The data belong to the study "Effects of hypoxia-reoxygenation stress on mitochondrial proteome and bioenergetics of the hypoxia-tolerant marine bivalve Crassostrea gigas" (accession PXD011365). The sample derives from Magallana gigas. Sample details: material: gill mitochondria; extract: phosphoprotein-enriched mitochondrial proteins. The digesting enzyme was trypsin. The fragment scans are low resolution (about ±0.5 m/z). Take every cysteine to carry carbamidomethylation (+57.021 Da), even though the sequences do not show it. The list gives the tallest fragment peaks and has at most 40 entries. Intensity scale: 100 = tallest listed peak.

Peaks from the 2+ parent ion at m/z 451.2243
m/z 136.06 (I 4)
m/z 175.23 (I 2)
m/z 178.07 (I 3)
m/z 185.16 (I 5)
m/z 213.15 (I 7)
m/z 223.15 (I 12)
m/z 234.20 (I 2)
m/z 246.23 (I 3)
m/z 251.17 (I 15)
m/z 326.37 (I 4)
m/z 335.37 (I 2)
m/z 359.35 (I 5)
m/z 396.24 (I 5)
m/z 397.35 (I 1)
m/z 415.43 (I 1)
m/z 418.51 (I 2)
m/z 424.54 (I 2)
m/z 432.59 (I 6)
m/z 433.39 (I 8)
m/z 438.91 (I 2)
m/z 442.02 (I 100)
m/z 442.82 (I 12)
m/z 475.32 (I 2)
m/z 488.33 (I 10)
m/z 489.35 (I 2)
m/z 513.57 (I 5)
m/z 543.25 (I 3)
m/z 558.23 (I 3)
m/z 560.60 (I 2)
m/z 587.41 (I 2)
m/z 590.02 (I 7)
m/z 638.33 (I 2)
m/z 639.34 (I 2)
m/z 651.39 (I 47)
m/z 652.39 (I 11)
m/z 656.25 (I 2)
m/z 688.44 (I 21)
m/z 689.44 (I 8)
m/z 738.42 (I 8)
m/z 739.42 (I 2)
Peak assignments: 246.23 (y2 +AR), 359.35 (y3 +L), 488.33 (y4 +E), 651.39 (y5 +Y), 326.37 (y5²⁺), 738.42 (y6 +S), 251.17 (b2 +YS), 543.25 (b4 +YE), 396.24 (b3-H2O), 638.33 (b5-H2O), 223.15 (a2), 442.02 (prec-H2O²⁺), 397.35 (b3-H2O M+1), 489.35 (y4 M+1), 652.39 (y5 M+1), 739.42 (y6 M+1)
Call: YSYELAR (prob. 99%)
Mods: none | Formula: C41H60N10O13 | Precursor error: -0.1 ppm | Bonds covered: 5 of 6 | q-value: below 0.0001 | Measured neutral mass: 900.434 Da | Stretches of unproven order: A6-R7